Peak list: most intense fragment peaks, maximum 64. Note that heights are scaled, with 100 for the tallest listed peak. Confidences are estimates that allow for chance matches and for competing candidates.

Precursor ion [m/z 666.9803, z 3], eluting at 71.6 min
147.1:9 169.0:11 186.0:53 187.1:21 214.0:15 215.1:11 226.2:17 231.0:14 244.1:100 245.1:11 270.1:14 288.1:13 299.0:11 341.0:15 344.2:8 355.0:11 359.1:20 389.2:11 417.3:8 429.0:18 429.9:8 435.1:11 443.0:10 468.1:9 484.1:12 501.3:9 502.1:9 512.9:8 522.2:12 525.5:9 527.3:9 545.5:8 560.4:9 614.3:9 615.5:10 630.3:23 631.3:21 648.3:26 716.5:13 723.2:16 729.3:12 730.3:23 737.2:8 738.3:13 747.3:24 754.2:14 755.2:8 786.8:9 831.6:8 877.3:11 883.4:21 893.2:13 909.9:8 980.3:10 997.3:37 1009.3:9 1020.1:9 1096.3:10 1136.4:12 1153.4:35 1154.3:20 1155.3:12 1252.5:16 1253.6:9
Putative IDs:
1. NVDATFVVGVNC(cam)NSYDPK [99%]
Modified residues: carbamidomethylation on C12
Elemental formula: C86H131N23O30S
Calculated monoisotopic mass: 1997.9153 Da
Intensity explained: 50%
Bond coverage: 13 of 17
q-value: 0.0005
Protein match: Glyceraldehyde-3-phosphate dehydrogenase (gap, D6GSK9)
Residues: 129-146
Species: Filifactor alocis
Measured neutral mass: 1997.919 Da
Residues whose order the peaks leave open: N1-V2, D3-T5, N13-S14
Peak annotations: y2 = 244.1, a2 = 186.0, y8 = 997.3, y10 = 1153.4, b6 = 648.3, b7 = 747.3, b14-H2O²⁺ or b7-NH3 = 730.3, y7 = 883.4, y10+i = 1154.3, y3 = 359.1, y6 = 723.2, y11 = 1252.5, b2 = 214.0, y16²⁺ = 893.2, y4 = 522.2, y10-NH3 = 1136.4, y9 = 1096.3, y8-NH3 = 980.3, y1 = 147.1, y11+i = 1253.6, b5 = 501.3

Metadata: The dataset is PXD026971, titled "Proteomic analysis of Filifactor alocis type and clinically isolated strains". The origin of the sample is Filifactor alocis. Sample details: material: cells; medium: fastidious anaerobe agar; time: 3 days; extract: tryptic digest (PreOmics iST). Digestion protease: trypsin. Instrument used: Orbitrap Fusion. Fragmentation used: HCD. MS2 resolution: low (0.5 m/z tolerance).